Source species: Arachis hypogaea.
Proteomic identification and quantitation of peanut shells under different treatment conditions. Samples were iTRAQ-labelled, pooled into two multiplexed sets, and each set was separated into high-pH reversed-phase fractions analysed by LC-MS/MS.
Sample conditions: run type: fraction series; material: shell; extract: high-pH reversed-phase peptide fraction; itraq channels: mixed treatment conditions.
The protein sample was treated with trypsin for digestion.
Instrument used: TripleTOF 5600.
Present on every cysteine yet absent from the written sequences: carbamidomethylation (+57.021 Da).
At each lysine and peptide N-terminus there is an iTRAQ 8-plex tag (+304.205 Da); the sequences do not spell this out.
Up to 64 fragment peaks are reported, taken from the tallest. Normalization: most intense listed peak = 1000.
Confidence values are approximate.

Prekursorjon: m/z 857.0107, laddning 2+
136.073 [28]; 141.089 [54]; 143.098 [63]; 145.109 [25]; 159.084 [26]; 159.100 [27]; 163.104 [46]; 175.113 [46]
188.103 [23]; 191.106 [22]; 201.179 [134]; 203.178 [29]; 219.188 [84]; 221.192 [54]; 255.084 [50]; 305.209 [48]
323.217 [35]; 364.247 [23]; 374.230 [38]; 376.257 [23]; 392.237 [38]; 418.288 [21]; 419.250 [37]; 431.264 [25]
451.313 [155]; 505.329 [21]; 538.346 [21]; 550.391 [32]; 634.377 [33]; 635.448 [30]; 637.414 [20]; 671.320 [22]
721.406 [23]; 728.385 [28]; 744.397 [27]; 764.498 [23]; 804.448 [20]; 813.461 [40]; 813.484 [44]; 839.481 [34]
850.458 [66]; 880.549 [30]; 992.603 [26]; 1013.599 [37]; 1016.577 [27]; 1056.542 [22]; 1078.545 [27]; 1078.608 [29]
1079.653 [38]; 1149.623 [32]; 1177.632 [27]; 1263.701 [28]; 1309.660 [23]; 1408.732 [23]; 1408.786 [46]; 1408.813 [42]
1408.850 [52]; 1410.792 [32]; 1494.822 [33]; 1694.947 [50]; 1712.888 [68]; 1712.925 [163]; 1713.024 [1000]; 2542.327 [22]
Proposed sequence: SLESEVEALK (strong, 90%)
Modified residues: only the fixed ones
Molecular formula: C61[13C]14H129N17[15N]2O25
Calculated mass: 1711.9817 Da
Error: +14.6 ppm
Share of listed intensity explained: 13%
Backbone bonds with an ion: 7 of 9
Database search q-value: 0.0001
Measured neutral mass: 1712.007 Da
Assignments:
364.247,a1
392.237,b1
451.313,y1
505.329,b2
634.377,b3
635.448,y3
721.406,b4
850.458,b5
992.603,y6
1078.545,b7